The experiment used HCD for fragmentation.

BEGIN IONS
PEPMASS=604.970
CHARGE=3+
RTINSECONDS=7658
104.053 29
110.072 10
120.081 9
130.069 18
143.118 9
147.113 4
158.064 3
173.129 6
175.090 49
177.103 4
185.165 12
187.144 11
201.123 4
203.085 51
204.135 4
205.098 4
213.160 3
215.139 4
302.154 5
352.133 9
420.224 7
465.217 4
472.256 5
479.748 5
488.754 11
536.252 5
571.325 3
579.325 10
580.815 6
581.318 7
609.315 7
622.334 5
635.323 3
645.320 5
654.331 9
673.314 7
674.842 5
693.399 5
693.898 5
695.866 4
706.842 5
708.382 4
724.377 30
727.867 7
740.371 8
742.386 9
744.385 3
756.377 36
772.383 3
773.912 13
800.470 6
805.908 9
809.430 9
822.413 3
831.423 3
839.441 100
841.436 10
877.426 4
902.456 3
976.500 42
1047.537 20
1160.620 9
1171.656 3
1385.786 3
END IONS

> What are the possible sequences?
1. MAVGFM[+15.9949]LAHPYGFTRV	99%

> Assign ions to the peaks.
M immonium at 104.053, H immonium at 110.072, F immonium at 120.081, a2+ at 175.090, GF-CO internal at 177.103, b2+ at 203.085, GF internal at 205.098, b3+ at 302.154, GFM[+15.9949] internal at 352.133, y7++ at 420.224, GFM[+15.9949]L internal at 465.217, y8-H2O++ at 479.748, y8++ at 488.754, y5+ at 579.325, y10++ at 580.815, y10++ 13C at 581.318, y11-CH4SO++ at 622.334, y11-H2O++ at 645.320, y11++ at 654.331, y12-CH4SO++ at 695.866, y6-H2O+ at 724.377, y12++ at 727.867, y6+ at 742.386, y13++ at 756.377, y14-CH4SO++ at 773.912, y14++ at 805.908, y15-CH4SO++ at 809.430, y7-NH3+ at 822.413, y7+ at 839.441, y15++ at 841.436, y8+ at 976.500, y9+ at 1047.537, y10+ at 1160.620

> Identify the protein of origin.
Pancreatic alpha-amylase (AMY2A, P04746), residues 338 to 353; it is shared, with other genes numbering 4.

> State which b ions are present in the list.
b2 and b3.

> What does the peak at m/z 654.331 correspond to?
At m/z 654.331 the ion is y11++, which denotes the last 11 residues (MLAHPYGFTRV), charge 2+.

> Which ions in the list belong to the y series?
y5, y6, y7, y8, y9, y10, y11, y12, y13, y14 and y15.